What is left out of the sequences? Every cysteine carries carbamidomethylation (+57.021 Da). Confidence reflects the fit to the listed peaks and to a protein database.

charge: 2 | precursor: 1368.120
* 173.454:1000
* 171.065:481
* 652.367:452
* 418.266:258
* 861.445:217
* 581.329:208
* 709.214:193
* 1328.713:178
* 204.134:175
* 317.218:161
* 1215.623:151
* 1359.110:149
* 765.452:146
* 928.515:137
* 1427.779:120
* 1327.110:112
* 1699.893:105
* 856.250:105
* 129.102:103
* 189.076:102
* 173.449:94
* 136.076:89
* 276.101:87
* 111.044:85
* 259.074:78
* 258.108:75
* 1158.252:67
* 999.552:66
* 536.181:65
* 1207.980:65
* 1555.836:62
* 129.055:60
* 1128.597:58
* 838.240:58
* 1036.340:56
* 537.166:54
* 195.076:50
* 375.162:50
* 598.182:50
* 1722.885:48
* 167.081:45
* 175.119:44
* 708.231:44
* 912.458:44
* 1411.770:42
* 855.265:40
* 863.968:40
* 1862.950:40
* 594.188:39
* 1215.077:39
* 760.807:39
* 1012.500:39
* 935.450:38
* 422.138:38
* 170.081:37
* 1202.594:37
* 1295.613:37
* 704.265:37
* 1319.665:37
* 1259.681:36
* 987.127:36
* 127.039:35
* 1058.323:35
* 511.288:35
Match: QM[Oxidation]YDGDM[Oxidation]YGSGAVLSEAYIAYTIGK
Posterior probability: 0.99
PTMs: oxidation on M2 and oxidation on M7; Monoisotopic mass: 2734.2142 Da; Bonds covered: 16 of 24; From protein: Outer membrane porin (SMUL_0627, A0AA86ALN7); Protein's organism: Sulfurospirillum multivorans; Measured neutral mass: 2734.225 Da; Residues the ladder does not order: Q1-M2, Y3-M7, G9-S10, G11-A12, G24-K25
Assigned peaks:
* 173.454:1000 (n/a)
* 171.065:481 (n/a)
* 652.367:452 (y6)
* 418.266:258 (y4)
* 861.445:217 (n/a)
* 581.329:208 (y5)
* 709.214:193 (b6-NH3)
* 1328.713:178 (y12)
* 204.134:175 (y2)
* 317.218:161 (y3)
* 1215.623:151 (y11)
* 1359.110:149 (precursor-H2O++)
* 765.452:146 (y7)
* 928.515:137 (y8)
* 1427.779:120 (y13)
* 1327.110:112 (n/a)
* 1699.893:105 (y17)
* 856.250:105 (b7-NH3)
* 129.102:103 (y1-H2O)
* 189.076:102 (n/a)
* 173.449:94 (n/a)
* 136.076:89 (immonium Y)
* 276.101:87 (b2)
* 111.044:85 (n/a)
* 259.074:78 (b2-NH3)
* 258.108:75 (n/a)
* 1158.252:67 (n/a)
* 999.552:66 (y9)
* 536.181:65 (b4-H2O)
* 1207.980:65 (n/a)
* 1555.836:62 (y15)
* 129.055:60 (n/a)
* 1128.597:58 (y10)
* 838.240:58 (n/a)
* 1036.340:56 (b8)
* 537.166:54 (b4-NH3)
* 195.076:50 (n/a)
* 375.162:50 (n/a)
* 598.182:50 (n/a)
* 1722.885:48 (n/a)
* 167.081:45 (n/a)
* 175.119:44 (n/a)
* 708.231:44 (b6-H2O)
* 912.458:44 (n/a)
* 1411.770:42 (n/a)
* 855.265:40 (b7-H2O)
* 863.968:40 (n/a)
* 1862.950:40 (y18)
* 594.188:39 (b5-NH3)
* 1215.077:39 (n/a)
* 760.807:39 (n/a)
* 1012.500:39 (n/a)
* 935.450:38 (n/a)
* 422.138:38 (b3-NH3)
* 170.081:37 (n/a)
* 1202.594:37 (n/a)
* 1295.613:37 (n/a)
* 704.265:37 (n/a)
* 1319.665:37 (n/a)
* 1259.681:36 (n/a)
* 987.127:36 (n/a)
* 127.039:35 (n/a)
* 1058.323:35 (n/a)
* 511.288:35 (n/a)

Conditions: Organisms in this study: Sulfurospirillum multivorans and Sulfurospirillum cavolei NBRC 109482. Proteomics of Sulfurospirillum multivorans and Sulfurospirillum cavolei to study fermentative hydrogen production. Cells were grown on pyruvate alone (fermentation) or pyruvate with fumarate as electron acceptor (respiration), and their proteomes were compared to identify the hydrogenase and enzymes involved in fermentation. The sample: material: cells; extract: crude extract, short SDS gel cleanup. The proteins had been digested by trypsin. Recorded with HCD fragmentation (instrument: Orbitrap Fusion).